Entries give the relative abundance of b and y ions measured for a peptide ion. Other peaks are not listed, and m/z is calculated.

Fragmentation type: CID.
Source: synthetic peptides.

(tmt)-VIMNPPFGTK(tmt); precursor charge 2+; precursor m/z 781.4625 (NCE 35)
329.239 : 20 [b1+]
376.276 : 15 [y1+]
438.263 : 6 [y6++]
442.323 : 21 [b2+]
477.323 : 8 [y2+]
534.345 : 11 [y3+]
573.363 : 24 [b3+]
617.347 : 1 [y9++]
681.413 : 6 [y4+]
687.406 : 78 [b4+]
875.519 : 100 [y6+]
989.562 : 21 [y7+]
1028.580 : 3 [b7+]
1085.602 : 3 [b8+]
1120.602 : 18 [y8+]
1186.649 : 5 [b9+]
1233.686 : 19 [y9+]

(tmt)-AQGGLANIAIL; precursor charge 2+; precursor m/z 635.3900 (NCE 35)
245.186 : 25 [y2+]
614.387 : 12 [y6+]
727.471 : 12 [y7+]
841.473 : 25 [b7+]
954.557 : 37 [b8+]
1025.594 : 100 [b9+]

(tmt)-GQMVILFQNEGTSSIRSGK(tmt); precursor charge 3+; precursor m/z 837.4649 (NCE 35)
287.192 : 10 [b1+]
376.276 : 38 [y1+]
395.261 : 5 [y5++]
415.250 : 33 [b2+]
433.297 : 24 [y2+]
438.777 : 10 [y6++]
482.293 : 5 [y7++]
520.329 : 38 [y3+]
532.817 : 5 [y8++]
546.291 : 52 [b3+]
561.327 : 100 [y9++]
625.849 : 14 [y10++]
645.359 : 81 [b4+]
676.430 : 19 [y4+]
682.870 : 19 [y11++]
746.899 : 33 [y12++]
758.443 : 100 [b5+]
789.514 : 24 [y5+]
820.434 : 100 [y13++]
871.527 : 67 [b6+]
876.546 : 48 [y6+]
933.518 : 100 [y15++]
963.578 : 19 [y7+]
983.052 : 57 [y16++]
996.033 : 24 [b16++]
1018.596 : 33 [b7+]
1039.549 : 10 [b17++]
1048.572 : 48 [y17++]
1064.626 : 10 [y8+]
1068.059 : 10 [b18++]
1112.601 : 24 [y18++]
1121.648 : 29 [y9+]
1146.654 : 38 [b8+]
1250.690 : 5 [y10+]
1260.697 : 5 [b9+]
1364.733 : 10 [y11+]
1389.740 : 19 [b10+]
1446.761 : 5 [b11+]
1639.860 : 5 [y13+]

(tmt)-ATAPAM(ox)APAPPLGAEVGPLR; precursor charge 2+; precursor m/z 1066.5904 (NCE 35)
402.255 : 25 [b2+]
473.292 : 58 [b3+]
541.346 : 17 [y5+]
641.382 : 17 [b5+]
788.417 : 25 [b6+]
798.447 : 25 [y8+]
830.448 : 8 [y17++]
859.455 : 33 [b7+]
1008.584 : 8 [y10+]
1027.544 : 42 [b9+]
1105.636 : 75 [y11+]
1273.726 : 100 [y13+]
1344.763 : 25 [y14+]
1591.835 : 8 [b15+]
1659.889 : 42 [y17+]

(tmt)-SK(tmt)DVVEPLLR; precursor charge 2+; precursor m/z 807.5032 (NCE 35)
288.203 : 1 [y2+]
494.316 : 5 [b5++]
498.340 : 95 [y4+]
558.837 : 19 [b6++]
607.363 : 18 [b7++]
627.382 : 5 [y5+]
649.406 : 12 [y9++]
663.905 : 33 [b8++]
674.460 : 7 [b2+]
720.447 : 18 [b9++]
726.451 : 6 [y6+]
789.487 : 95 [b3+]
825.519 : 71 [y7+]
888.555 : 13 [b4+]
940.546 : 8 [y8+]
987.624 : 22 [b5+]
1116.667 : 100 [b6+]
1297.804 : 2 [y9+]
1326.803 : 8 [b8+]
1439.887 : 17 [b9+]

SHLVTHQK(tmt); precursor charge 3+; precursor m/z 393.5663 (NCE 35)
225.098 : 44 [b2+]
252.671 : 6 [y2++]
321.200 : 15 [y3++]
338.182 : 26 [b3+]
371.724 : 25 [y4++]
376.276 : 55 [y1+]
402.212 : 7 [b7++]
421.258 : 22 [y5++]
437.251 : 3 [b4+]
477.800 : 100 [y6++]
504.334 : 23 [y2+]
538.298 : 3 [b5+]
546.330 : 1 [y7++]
641.393 : 1 [y3+]
675.357 : 5 [b6+]